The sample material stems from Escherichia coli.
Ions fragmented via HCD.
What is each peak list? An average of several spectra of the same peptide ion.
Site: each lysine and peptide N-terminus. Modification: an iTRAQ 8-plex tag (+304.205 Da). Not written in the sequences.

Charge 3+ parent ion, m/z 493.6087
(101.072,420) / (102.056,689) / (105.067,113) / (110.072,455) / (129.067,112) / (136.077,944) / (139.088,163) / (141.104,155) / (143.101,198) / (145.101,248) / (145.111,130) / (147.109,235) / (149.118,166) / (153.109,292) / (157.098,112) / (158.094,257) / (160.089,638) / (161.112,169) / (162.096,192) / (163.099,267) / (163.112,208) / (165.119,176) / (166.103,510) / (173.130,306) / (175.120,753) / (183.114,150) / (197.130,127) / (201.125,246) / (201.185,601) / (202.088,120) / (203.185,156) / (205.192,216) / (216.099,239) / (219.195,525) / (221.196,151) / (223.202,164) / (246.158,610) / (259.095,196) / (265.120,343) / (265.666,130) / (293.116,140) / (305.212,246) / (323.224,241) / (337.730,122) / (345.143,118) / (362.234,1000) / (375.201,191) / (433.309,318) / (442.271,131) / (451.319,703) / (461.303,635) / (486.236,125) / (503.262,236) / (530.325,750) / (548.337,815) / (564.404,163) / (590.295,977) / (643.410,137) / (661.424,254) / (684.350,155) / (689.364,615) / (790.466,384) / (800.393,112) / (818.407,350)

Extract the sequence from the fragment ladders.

Given a precursor m/z of 493.6087 and a charge of 3+, the neutral mass equals 1477.804 Da.

Beginning at water plus a proton (19.018), read the y ions from the C-terminus:
y1 175.120: +156.102 = R
y2 246.158: +71.038 = A
y3 375.201: +129.043 = E
y4 503.262: +128.061 = Q
y5 590.295: +87.033 = S
y6 689.364: +99.069 = V
y7 818.407: +129.043 = E
From the last y ion to the whole peptide (MH+): 660.40 = an unread stretch

b series, read from the N-terminus, beginning at a proton (1.007):
b1 362.234: +361.227 = G with the terminal +304.21
b2 461.303: +99.069 = V
b3 548.337: +87.034 = S
b4 661.424: +113.087 = L/I
b5 790.466: +129.042 = E

Assigned peptide GVSLEVSQEAR, theoretical mass 1477.804 Da. The masses do not tell L from I, so that choice is not read from the ladders.

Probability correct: 0.99
Fragment ions: y(1) +R = 175.120, y(2) +A = 246.158, y(3) +E = 375.201, y(4) +Q = 503.262, y(5) +S = 590.295, y(6) +V = 689.364, y(7) +E = 818.407, b(1) +G = 362.234, b(2) +V = 461.303, b(3) +S = 548.337, b(4) +L = 661.424, b(5) +E = 790.466, y(1)-NH3 = 158.094, y(4)-NH3 = 486.236, y(7)-H2O = 800.393, b(3)-H2O = 530.325, b(4)-H2O = 643.410, a(2) = 433.309, internal SL-CO = 173.130, internal SL-H2O = 183.114, internal SL = 201.125, internal SQ = 216.099, internal SQE = 345.143, immonium Q = 101.072, immonium E = 102.056, tag ion = 305.212